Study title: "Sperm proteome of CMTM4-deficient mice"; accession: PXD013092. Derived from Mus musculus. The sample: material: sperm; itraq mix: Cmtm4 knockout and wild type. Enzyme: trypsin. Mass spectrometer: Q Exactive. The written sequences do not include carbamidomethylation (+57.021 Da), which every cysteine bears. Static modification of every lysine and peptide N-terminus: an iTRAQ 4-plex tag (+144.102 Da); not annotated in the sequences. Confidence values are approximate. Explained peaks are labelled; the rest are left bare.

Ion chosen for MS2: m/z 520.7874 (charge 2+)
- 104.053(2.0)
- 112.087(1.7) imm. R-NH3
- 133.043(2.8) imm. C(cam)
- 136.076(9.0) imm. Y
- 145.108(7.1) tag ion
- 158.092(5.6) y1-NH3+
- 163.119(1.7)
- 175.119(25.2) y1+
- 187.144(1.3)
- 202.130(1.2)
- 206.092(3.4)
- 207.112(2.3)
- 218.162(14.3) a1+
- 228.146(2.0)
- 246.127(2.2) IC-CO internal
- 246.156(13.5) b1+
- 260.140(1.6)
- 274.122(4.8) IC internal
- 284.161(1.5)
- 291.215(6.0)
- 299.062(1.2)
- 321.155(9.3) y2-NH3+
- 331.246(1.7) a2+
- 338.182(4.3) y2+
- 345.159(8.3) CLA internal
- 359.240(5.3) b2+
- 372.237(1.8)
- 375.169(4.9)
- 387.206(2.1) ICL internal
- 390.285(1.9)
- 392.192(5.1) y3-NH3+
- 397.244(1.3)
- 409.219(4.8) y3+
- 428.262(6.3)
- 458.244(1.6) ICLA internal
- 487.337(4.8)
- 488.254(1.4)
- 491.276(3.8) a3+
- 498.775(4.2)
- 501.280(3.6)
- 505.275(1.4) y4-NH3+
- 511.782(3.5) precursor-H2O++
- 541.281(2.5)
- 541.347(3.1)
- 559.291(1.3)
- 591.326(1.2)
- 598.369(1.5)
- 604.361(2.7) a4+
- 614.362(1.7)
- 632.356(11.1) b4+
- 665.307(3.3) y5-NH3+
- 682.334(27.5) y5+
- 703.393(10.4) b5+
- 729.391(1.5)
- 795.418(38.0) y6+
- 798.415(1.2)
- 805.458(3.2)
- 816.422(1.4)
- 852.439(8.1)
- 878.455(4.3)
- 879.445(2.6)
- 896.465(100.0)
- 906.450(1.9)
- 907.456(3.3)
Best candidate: TICLAYR
Assignment confidence: about even, 45%
Alternative assignments: TICIAYR [about even, 45%]; TLCIAYR [less likely, 5%]
These differ only by I and L, which have the same mass.
Measured neutral mass: 1039.560 Da